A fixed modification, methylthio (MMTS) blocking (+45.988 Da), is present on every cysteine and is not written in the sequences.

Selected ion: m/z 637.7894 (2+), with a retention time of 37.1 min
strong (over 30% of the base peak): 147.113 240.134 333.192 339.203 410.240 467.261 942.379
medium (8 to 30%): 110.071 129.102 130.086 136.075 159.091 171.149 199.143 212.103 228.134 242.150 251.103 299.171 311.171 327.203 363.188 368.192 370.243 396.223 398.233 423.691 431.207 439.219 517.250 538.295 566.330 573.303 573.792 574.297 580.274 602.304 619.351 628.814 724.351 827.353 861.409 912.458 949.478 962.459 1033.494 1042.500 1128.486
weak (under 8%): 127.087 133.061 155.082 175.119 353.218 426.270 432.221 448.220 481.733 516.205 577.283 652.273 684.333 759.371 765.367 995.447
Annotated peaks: {"y1 +K": 147.11, "y2 +W": 333.19, "y3 +D": 448.22, "y6 +PVD": 759.37, "y9++ +RDE": 580.27, "b4": 516.21, "b7 +PVD": 827.35, "b8 +D": 942.38, "y1-H2O": 129.10, "y1-NH3": 130.09, "imm W": 159.09}
Shortlist: {"DRDEPVDDWK": "99%"}
Modifications: none
Formula: C54H79N15O21
Monoisotopic mass: 1273.5575 Da
Precursor error: +5.3 ppm
Matched intensity: 23%
Backbone bonds with an ion: 5 of 9
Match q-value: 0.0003
Organism: Rattus norvegicus
Measured neutral mass: 1273.564 Da
Residues whose order the peaks leave open: R2-E4, P5-D7

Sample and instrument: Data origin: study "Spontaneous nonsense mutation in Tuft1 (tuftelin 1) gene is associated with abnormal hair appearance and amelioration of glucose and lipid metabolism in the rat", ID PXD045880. Species: Rattus norvegicus. The sample: strain: BXH6 recombinant inbred; material: liver; genotype: Tuft1 nonsense mutant. Enzyme: trypsin. Peptides were fragmented with HCD and the spectra were recorded on Orbitrap Exploris 480.